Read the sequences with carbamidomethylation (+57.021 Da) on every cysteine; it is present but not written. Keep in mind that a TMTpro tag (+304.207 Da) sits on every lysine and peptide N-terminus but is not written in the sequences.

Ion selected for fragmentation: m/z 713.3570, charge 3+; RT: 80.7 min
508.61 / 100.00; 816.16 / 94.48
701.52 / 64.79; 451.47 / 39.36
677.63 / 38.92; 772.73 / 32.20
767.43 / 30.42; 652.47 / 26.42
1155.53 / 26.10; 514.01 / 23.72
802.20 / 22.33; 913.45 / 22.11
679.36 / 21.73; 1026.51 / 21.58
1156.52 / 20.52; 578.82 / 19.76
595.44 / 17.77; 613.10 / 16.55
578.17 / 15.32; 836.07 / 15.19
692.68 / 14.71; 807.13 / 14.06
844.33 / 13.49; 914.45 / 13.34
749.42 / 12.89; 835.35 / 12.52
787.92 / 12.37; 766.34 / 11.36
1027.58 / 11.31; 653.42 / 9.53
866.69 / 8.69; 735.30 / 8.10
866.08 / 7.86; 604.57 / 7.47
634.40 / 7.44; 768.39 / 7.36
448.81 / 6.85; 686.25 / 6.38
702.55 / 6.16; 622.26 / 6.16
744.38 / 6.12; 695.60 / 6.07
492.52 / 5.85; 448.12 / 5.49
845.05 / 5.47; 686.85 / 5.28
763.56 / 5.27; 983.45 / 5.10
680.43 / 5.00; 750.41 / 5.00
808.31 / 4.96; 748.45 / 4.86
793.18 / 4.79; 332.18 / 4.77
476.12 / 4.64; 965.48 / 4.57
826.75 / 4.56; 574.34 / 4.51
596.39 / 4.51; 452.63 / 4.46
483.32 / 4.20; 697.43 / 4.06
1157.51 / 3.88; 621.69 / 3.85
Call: CDVSFLESEDGSGK - 99%
Formula: C78[13C]14H146N18[15N]4O33S
Monoisotopic mass: 2137.0494 Da
Error: -0.1 ppm
Protein: Hexokinase-2 (Hk2, O08528)
Location: 886-899
Taxon: Mus musculus
Precursor neutral mass: 2137.049 Da
Stretches of unproven order: C1-V3, S8-E9
Marked peaks: 451.47 [y1]; 452.63 [y1 isotope]; 492.52 [y7^2+]; 508.61 [y2]; 514.01 [b6^2+]; 578.17 [b7^2+ or y3-NH3]; 595.44 [y3]; 596.39 [y3 isotope]; 613.10 [b8-H2O^2+ or y9^2+]; 634.40 [y4-H2O]; 652.47 [y4]; 653.42 [y4 isotope]; 677.63 [b9-H2O^2+]; 679.36 [b3]; 680.43 [b3 isotope]; 748.45 [b4-H2O]; 749.42 [y5-H2O]; 766.34 [b4]; 767.43 [y5]; 768.39 [y5 isotope]; 772.73 [b11^2+]; 807.13 [b12-H2O^2+]; 816.16 [b12^2+]; 835.35 [b13-H2O^2+]; 844.33 [b13^2+]; 913.45 [b5]; 914.45 [b5 isotope]; 983.45 [y7]; 1026.51 [b6]; 1027.58 [b6 isotope]; 1155.53 [b7]; 1156.52 [b7 isotope]

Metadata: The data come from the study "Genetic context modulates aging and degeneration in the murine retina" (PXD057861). Sample species: Mus musculus. Sample details: material: retina; mixed conditions: nine mouse strains at 4, 12 and 18 months, both sexes, plus pooled carrier channel. The peptides come from proteins digested with trypsin. MS2 spectra: CID, acquired on Orbitrap Eclipse. Fragments were measured at unit resolution, so match them within 0.5 m/z.